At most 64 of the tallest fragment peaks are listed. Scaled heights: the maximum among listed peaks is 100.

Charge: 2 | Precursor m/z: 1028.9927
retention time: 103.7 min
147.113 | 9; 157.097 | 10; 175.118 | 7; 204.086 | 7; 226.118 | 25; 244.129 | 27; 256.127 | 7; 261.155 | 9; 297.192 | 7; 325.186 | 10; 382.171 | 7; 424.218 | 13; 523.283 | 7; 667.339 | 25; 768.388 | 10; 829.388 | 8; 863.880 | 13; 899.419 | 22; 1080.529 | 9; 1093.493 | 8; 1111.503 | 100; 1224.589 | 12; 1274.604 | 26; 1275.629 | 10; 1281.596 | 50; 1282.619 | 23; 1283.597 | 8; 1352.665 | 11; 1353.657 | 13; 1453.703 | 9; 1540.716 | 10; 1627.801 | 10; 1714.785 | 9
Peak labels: y1 +K 147.113 | y2 +N 261.155 | y3 +Y 424.218 | y4 +V 523.283 | y6 +GS 667.339 | y7 +T 768.388 | y8 +M 899.419 | y10 +PD 1111.503 | y11 +L 1224.589 | y12 +G 1281.596 | y13 +A 1352.665 | y14 +T 1453.703 | y15 +S 1540.716 | y17 +SS 1714.785 | b2 +GV 157.097 | b3 +S 244.129 | y10-18 1093.493 | b3-18 226.118 | b4-18 325.186 | y13 13C 1353.657
Proposed sequence: GVSVSSSTAGLPDMTGSVYNK - 99%
PTMs: none; Formula: C86H141N23O33S; Theoretical neutral mass: 2055.9783 Da; Precursor mass error: -3.6 ppm; Backbone bonds with an ion: 16 of 20; Observed mass: 2055.971 Da

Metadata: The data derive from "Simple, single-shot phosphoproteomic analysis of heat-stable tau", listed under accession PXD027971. The study's record names Macaca mulatta and Rattus norvegicus. Sample conditions: material: dorsolateral prefrontal cortex; time: 25.3 years of age; age group: aged; extract: heat-stable fraction, total lysate (unenriched). The protease used was trypsin. Instrument for these spectra: Q Exactive.